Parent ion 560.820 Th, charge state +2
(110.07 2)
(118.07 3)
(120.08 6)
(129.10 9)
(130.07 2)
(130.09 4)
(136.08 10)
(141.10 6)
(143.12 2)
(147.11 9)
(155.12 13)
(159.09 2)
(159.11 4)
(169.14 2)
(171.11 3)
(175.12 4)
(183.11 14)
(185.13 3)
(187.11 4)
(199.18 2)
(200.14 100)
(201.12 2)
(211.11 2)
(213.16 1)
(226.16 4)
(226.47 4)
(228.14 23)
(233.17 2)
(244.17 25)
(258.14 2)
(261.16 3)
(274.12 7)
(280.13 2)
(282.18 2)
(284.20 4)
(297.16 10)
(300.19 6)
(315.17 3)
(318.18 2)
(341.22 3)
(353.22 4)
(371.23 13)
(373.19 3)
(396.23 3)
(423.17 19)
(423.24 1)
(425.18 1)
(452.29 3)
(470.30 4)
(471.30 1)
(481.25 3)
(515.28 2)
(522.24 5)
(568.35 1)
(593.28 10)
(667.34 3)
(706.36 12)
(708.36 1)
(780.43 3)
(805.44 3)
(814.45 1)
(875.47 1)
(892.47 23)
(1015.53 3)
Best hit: NILLSVYGNK (secure)
Molecular formula: C51H85N13O15 | Share of listed intensity explained: 42% | Bonds covered: 7 of 9 | Measured neutral mass: 1119.625 Da | Stretches of unproven order: N1-I2, S5-V6
Labelled peaks:
147.11 y1
261.16 y2
318.18 y3
481.25 y4
667.34 y6
780.43 y7
228.14 b2
341.22 b3
129.10 y1-H2O
130.09 y1-NH3
211.11 b2-NH3
200.14 a2
282.18 internal LSV-H2O
300.19 internal LSV
136.08 imm(Y)

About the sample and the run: Enzyme: trypsin. MS2 fragmentation method: HCD.